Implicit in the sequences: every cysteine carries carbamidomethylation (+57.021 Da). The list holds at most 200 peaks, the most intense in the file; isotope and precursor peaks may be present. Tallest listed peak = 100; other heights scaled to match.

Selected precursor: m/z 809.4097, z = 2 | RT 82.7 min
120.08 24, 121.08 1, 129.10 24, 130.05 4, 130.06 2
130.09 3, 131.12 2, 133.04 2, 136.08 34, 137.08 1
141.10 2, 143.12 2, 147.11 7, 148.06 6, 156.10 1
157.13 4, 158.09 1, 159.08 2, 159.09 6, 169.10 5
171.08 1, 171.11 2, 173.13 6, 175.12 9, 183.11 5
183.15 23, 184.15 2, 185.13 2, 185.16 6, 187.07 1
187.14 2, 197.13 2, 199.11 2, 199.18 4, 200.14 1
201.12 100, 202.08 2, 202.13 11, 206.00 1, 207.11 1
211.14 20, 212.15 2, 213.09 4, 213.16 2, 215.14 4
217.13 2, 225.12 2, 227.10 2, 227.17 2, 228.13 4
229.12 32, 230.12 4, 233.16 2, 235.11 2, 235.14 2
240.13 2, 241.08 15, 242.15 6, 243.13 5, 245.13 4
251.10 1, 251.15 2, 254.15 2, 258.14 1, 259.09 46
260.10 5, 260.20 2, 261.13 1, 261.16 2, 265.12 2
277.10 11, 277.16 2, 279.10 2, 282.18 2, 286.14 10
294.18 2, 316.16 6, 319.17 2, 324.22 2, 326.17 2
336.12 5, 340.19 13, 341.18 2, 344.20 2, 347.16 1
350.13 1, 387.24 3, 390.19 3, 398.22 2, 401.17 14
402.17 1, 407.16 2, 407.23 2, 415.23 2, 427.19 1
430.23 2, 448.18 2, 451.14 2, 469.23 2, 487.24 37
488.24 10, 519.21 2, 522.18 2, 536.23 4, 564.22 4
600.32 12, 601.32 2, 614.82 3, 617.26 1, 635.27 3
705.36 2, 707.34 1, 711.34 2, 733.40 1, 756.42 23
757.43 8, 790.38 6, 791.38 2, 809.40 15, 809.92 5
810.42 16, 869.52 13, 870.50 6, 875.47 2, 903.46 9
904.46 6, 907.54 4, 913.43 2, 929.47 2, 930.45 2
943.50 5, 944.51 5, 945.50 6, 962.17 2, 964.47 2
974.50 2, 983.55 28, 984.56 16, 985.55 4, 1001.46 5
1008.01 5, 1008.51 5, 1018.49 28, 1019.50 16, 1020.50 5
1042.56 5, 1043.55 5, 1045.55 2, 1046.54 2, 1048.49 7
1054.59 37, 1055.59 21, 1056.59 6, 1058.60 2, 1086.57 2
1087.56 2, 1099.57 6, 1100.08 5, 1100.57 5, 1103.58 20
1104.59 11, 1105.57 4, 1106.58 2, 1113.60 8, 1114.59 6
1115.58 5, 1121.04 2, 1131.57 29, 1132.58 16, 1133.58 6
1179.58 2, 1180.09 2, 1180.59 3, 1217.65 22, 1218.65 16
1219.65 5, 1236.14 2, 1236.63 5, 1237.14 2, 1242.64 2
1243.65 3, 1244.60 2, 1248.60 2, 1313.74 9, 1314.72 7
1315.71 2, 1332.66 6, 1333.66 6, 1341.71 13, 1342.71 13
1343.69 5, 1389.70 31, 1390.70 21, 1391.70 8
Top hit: DIGDYANLRIPIEE (confidence 99%)
Calculated mass: 1616.8046 Da
Bonds covered: 12 of 13
Measured neutral mass: 1616.805 Da
Order not fixed by the main ion series: D1-I2
Peaks accounted for: 130.05 = y1-H2O; 136.08 = immonium Y; 137.08 = immonium Y+i; 143.12 = internal-IG-CO; 148.06 = y1; 171.11 = internal-IG; 183.15 = internal-IP-CO; 184.15 = internal-IP-CO+i; 200.14 = internal-NL-CO; 201.12 = a2; 202.13 = a2+i; 207.11 = internal-YA-CO; 211.14 = internal-IP; 212.15 = internal-IP+i; 215.14 = internal-IE-CO; 225.12 = internal-IE-H2O; 228.13 = internal-NL; 229.12 = b2; 230.12 = b2+i; 235.11 = internal-YA; 243.13 = internal-IE; 251.10 = internal-DY-CO; 258.14 = a3; 259.09 = y2-H2O; 260.10 = y2-H2O+i; 277.10 = y2; 279.10 = internal-DY; 286.14 = b3; 336.12 = internal-GDY; 340.19 = internal-PIE; 350.13 = internal-DYA; 390.19 = y3; 401.17 = b4; 402.17 = b4+i; 407.16 = internal-GDYA; 469.23 = y4-H2O; 487.24 = y4; 488.24 = y4+i; 564.22 = b5; 600.32 = y5; 614.82 = b11(2+); 617.26 = b6-H2O; 635.27 = b6; 756.42 = y6; 757.43 = y6+i; 809.40 = precursor(2+); 869.52 = y7; 983.55 = y8; 984.56 = y8+i; 985.55 = y8+2i; 1001.46 = b9-NH3; 1018.49 = b9; 1019.50 = b9+i; 1020.50 = b9+2i; 1054.59 = y9; 1055.59 = y9+i; 1056.59 = y9+2i; 1103.58 = a10; 1104.59 = a10+i; 1131.57 = b10; 1132.58 = b10+i; 1133.58 = b10+2i; 1217.65 = y10; 1218.65 = y10+i; 1219.65 = y10+2i; 1332.66 = y11; 1333.66 = y11+i; 1341.71 = b12; 1342.71 = b12+i; 1389.70 = y12; 1390.70 = y12+i; 1391.70 = y12+2i

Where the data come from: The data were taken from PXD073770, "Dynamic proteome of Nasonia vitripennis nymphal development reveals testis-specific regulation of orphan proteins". Taxonomy: Nasonia vitripennis. Proteins were digested with trypsin. Instrument of acquisition: Q Exactive HF.